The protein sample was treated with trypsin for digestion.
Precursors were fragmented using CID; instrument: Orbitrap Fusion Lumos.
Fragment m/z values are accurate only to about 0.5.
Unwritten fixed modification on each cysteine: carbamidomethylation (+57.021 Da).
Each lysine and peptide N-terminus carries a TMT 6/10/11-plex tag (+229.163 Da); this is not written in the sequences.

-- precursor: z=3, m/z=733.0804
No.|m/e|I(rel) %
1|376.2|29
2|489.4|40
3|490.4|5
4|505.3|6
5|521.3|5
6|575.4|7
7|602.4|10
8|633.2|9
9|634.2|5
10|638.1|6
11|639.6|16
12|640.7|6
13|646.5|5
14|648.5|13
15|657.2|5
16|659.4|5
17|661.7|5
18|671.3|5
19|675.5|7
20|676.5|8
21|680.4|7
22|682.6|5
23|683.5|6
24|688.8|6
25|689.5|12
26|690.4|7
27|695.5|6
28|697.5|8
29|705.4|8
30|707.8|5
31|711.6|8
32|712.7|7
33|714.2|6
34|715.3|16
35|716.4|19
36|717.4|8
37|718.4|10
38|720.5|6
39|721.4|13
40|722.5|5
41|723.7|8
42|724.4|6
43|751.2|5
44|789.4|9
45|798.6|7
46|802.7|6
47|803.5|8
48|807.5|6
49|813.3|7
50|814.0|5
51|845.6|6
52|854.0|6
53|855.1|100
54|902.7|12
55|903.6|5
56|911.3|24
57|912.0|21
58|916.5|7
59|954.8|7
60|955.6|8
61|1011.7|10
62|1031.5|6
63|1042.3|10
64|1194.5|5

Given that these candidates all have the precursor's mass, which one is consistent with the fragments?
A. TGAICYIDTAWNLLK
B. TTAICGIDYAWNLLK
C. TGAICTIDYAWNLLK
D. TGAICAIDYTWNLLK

It's D: TGAICAIDYTWNLLK. The b and y ion matches total 6 for A, 7 for B, 7 for C and 11 for D.

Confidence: 99%
Assigned peaks: {"376.2": "y1", "489.4": "y2", "490.4": "y2 M+1", "602.4": "y3", "639.6": "b10-18^2+", "648.5": "b10^2+", "716.4": "y4", "717.4": "y4 M+1", "789.4": "b12-18^2+", "798.6": "b12^2+", "803.5": "b6", "855.1": "b13^2+", "902.7": "y5 or b14-18^2+", "911.3": "b14^2+", "916.5": "b7", "1031.5": "b8", "1194.5": "b9"}